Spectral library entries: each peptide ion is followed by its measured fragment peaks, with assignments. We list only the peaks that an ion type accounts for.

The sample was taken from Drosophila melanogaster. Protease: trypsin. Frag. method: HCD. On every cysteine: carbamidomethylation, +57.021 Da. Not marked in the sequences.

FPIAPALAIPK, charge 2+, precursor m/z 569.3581
120.082 999 imm. F
129.103 772 y1-H2O
130.087 148 y1-NH3
147.113 263 y1
217.135 351 a2
226.156 130 y2-H2O
244.167 623 y2
245.129 234 b2
282.182 493 internal PIA
353.220 508 internal IAPA
358.213 128 b3
429.251 169 b4
466.304 393 internal PALAI
709.463 448 y7
780.500 383 y8
893.589 176 y9
P(correct): 99%

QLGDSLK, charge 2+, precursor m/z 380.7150
101.072 122 a1
129.103 541 y1-H2O
130.087 411 y1-NH3
147.113 694 y1
173.129 86 internal SL-CO
183.114 47 internal SL-H2O
201.124 73 internal SL
214.156 168 a2
224.140 112 b2-H2O
225.124 210 b2-NH3
242.078 51 internal GDS-H2O
242.151 42 b2
260.089 127 internal GDS
260.198 155 y2
281.162 40 b3-H2O
347.230 349 y3
371.710 269 precursor-H2O^2+
373.173 39 internal LGDS
396.189 180 b4-H2O
462.257 77 y4
483.222 200 b5-H2O
501.268 91 y5-H2O
519.279 999 y5
596.306 39 b6-H2O
632.363 83 y6
P(correct): 99%